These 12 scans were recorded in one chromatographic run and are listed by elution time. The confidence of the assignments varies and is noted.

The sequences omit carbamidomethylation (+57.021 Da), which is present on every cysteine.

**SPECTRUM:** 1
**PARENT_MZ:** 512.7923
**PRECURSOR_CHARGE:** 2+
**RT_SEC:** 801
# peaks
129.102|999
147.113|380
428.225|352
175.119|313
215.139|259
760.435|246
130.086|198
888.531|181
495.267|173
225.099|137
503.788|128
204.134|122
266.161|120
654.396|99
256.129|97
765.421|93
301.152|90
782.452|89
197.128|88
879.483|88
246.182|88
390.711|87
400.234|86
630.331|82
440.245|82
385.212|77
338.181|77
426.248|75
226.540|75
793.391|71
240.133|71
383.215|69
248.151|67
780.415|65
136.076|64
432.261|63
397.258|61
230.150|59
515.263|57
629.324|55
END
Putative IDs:
1. EIQKEHLK, 0.98
Peak assignments:
y1 147.11
y3 397.26
y5 654.40
y6 782.45
y1-H2O 129.10
y1-NH3 130.09
y6-NH3 765.42
y6-NH3²⁺ 383.22
a2 215.14
prec-H2O²⁺ 503.79

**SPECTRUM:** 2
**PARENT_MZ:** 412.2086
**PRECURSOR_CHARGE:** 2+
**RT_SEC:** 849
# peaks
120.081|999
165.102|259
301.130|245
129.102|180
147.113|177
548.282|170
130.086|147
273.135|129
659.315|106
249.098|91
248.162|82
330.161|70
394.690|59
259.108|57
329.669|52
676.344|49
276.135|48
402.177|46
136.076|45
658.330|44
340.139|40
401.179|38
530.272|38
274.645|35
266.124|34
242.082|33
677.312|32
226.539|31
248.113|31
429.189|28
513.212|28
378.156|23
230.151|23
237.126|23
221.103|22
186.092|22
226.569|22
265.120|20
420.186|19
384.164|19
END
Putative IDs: no reliable match

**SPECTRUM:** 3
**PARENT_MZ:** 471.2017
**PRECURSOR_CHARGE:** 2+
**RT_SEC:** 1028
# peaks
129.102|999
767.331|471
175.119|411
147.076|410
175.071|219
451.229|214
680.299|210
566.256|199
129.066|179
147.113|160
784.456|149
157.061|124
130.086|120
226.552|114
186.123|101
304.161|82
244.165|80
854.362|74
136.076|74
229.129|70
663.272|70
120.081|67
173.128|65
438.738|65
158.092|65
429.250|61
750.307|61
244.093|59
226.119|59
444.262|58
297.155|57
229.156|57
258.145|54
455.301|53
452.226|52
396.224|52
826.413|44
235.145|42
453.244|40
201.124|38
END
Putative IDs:
1. SSSNDFER, 0.99
Peak assignments:
y1 175.12
y2 304.16
y3 451.23
y4 566.26
y5 680.30
y6 767.33
y7 854.36
b2 175.07
y1-NH3 158.09
y5-NH3 663.27
y6-NH3 750.31
b2-H2O 157.06
b3-H2O 244.09
a2 147.08
Imm-F 120.08

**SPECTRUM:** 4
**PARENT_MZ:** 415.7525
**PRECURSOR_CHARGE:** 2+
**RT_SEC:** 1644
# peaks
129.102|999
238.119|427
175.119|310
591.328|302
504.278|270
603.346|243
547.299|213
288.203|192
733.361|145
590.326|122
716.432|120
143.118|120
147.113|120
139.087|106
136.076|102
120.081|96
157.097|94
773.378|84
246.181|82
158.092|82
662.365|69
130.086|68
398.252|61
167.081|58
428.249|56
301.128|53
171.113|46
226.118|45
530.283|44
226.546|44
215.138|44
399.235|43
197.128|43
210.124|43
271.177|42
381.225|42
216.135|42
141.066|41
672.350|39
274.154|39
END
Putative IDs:
1. KVIDEVK, 0.45
Peak assignments:
y1 147.11
y2 246.18
y5 603.35
y1-H2O 129.10
y1-NH3 130.09

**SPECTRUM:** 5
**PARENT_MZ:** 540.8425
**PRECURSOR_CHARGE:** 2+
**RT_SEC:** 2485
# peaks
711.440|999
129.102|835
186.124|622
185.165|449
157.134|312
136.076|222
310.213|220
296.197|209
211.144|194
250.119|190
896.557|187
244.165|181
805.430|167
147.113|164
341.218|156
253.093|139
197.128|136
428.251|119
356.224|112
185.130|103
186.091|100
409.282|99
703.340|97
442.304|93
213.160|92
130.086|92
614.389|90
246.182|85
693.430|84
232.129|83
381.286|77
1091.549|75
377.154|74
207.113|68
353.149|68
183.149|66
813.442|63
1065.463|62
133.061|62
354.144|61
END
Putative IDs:
1. ALGKPPIGTVK, 0.99
Peak assignments:
y1 147.11
y2 246.18
y6 614.39
y7 711.44
y7²⁺ 356.22
y9 896.56
b2 185.13
y1-H2O 129.10
y1-NH3 130.09
y7-H2O 693.43
a2 157.13

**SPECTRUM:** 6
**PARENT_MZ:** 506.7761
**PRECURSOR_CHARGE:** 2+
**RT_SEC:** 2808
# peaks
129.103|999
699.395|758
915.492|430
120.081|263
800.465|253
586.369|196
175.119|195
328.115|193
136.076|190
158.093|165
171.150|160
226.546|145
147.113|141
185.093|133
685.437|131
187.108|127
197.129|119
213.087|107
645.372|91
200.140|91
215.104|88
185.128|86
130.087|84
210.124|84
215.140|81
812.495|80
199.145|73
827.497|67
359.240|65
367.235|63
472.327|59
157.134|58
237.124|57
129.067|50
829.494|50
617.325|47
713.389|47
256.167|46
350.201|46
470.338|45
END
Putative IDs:
1. PDDVNLALR, 0.99
Peak assignments:
y1 175.12
y3 359.24
y4 472.33
y5 586.37
y6 685.44
y7 800.47
y8 915.49
b2 213.09
b3 328.12
y1-NH3 158.09
a2 185.09

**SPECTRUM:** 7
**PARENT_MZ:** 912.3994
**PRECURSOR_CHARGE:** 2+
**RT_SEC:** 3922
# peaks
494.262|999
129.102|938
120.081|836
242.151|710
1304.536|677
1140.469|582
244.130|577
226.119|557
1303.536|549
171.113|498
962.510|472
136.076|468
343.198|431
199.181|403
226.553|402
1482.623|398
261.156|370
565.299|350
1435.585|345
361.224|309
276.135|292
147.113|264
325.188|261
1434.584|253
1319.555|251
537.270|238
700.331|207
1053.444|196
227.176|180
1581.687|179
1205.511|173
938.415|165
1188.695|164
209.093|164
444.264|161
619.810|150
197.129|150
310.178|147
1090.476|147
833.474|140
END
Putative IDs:
1. LGAFMYSDEEDAPSYK isolated at M+1, 0.99
Peak assignments:
y1 147.11
y2 310.18
y4 494.26
y5 565.30
y8 938.42
y9 1053.44
y10 1140.47
y11 1303.54
y12 1434.58
b2 171.11
b3 242.15
y1-H2O 129.10
int(GAF) 276.14
Imm-F 120.08
Imm-Y 136.08
y11 isotope 1304.54
y12 isotope 1435.59

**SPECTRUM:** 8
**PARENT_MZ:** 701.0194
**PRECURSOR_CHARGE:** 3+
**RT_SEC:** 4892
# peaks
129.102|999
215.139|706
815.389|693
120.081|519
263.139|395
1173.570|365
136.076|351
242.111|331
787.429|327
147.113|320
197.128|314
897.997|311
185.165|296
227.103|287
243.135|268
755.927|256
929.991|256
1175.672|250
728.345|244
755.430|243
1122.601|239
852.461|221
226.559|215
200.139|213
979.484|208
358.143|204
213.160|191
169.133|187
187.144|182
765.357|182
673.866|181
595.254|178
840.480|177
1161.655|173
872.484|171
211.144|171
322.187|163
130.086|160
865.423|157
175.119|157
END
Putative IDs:
1. ASTIVPEMVGHTIAVYN[Ammonia-loss]GMK, 0.35
Peak assignments:
y1 147.11
y5 595.25
y7 765.36
y9 979.48
y11 1173.57
y15²⁺ 815.39
y1-H2O 129.10
y1-NH3 130.09
b3-H2O 242.11
int(PEM) 358.14
Imm-Y 136.08

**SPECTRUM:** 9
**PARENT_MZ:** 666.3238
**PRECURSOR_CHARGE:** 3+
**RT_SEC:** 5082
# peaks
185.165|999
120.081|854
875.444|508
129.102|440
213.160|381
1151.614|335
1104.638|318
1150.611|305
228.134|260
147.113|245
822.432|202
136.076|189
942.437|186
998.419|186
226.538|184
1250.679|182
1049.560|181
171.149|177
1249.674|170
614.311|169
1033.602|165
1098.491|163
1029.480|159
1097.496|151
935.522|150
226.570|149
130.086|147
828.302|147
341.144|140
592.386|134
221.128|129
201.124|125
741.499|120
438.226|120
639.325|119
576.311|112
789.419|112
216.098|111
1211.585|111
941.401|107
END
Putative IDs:
1. FGLNFIEFSN[Deamidated]NVACHVK, 0.45
2. FGLNFIEFSNN[Deamidated]VACHVK, 0.40
Positional isomers that this scan does not fully resolve.
Peak assignments, taking the likeliest candidate:
y1 147.11
y5 614.31
y8 942.44
y9 1029.48
y1-H2O 129.10
y1-NH3 130.09
Imm-F 120.08

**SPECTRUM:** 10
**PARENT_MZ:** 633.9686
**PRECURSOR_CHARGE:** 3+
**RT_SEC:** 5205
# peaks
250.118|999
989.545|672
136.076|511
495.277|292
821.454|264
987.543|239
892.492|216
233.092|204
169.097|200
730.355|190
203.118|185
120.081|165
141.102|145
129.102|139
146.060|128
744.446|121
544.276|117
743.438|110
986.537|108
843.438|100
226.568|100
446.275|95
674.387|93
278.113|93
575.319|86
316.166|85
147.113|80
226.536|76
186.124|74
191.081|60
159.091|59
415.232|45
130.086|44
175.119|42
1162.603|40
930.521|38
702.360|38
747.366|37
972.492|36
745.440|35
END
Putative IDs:
1. NVEDPEMLEEIFHAAR, 0.55
Peak assignments:
y1 175.12
y7 843.44
y8 972.49
a2 186.12
Imm-F 120.08

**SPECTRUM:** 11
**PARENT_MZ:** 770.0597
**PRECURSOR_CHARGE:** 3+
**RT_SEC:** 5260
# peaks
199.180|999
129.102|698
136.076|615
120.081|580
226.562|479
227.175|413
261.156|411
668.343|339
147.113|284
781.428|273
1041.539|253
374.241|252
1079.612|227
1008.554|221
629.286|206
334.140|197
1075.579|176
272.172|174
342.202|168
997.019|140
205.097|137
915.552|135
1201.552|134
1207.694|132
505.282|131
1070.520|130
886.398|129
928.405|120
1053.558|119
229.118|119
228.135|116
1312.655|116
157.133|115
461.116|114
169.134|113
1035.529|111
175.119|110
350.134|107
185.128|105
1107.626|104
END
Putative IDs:
1. KSSPDNPW[Oxidation]TTAVNLIYMLNK, 0.70
Peak assignments:
y1 147.11
y2 261.16
y3 374.24
y4 505.28
y5 668.34
y6 781.43
y8 1008.55
y9 1107.63
b6 629.29
b8 928.41
b11 1201.55
y1-H2O 129.10
Imm-Y 136.08

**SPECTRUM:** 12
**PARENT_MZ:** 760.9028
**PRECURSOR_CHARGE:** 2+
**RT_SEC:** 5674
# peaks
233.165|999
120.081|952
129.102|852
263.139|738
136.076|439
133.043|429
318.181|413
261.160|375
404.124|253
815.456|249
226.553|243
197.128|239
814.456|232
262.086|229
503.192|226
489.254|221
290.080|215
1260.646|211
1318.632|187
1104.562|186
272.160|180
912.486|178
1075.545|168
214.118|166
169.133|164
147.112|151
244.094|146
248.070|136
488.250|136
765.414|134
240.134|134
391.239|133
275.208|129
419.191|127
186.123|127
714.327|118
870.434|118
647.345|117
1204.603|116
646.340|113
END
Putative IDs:
1. FIGVGEGIEDLKPF, 0.85
Peak assignments:
y2 263.14
y10 1104.56
y12 1260.65
b2 261.16
b3 318.18
a2 233.17
int(GVG) 214.12
int(GEG) 244.09
Imm-F 120.08

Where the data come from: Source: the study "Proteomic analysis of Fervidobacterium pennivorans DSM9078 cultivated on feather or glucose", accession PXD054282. This one is from Fervidobacterium pennivorans DSM 9078. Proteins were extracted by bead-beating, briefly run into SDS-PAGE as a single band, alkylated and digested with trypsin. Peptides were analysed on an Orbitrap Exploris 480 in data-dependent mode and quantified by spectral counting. Experimental condition: strain: DSM 9078; genome: CP003260. Proteins were cut into peptides with trypsin. The instrument used was Orbitrap Exploris 480.